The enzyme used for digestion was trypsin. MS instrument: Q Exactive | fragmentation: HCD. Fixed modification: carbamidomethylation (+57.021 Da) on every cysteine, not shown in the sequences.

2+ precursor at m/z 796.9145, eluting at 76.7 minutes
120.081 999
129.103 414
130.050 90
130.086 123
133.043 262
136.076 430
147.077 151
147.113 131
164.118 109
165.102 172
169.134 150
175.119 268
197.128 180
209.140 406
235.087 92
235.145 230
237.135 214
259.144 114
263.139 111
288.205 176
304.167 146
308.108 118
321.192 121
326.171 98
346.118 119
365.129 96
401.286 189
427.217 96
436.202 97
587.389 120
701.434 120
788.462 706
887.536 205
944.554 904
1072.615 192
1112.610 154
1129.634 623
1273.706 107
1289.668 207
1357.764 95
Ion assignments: 175.119 y_1+; 288.205 y_2+; 401.286 y_3+; 587.389 y_5+; 701.434 y_6+; 788.462 y_7+; 887.536 y_8+; 944.554 y_9+; 1072.615 y_10+; 1129.634 y_11+; 1289.668 y_12+; 304.167 b_3+; 1112.610 y_11-NH3+; 129.103 a_2+; 308.108 int FC; 346.118 int CGQ; 365.129 int GFC; 120.081 Imm-F; 133.043 Imm-C(cam)
Assignment: VGFCGQGVSNSVILR
ID confidence: confident
Mods: only the fixed ones
Elemental formula: C68H113N21O21S
Intensity explained: 64%
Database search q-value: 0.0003
Precursor neutral mass: 1591.814 Da
Order not shown by the fragments: V1-F3, S11-V12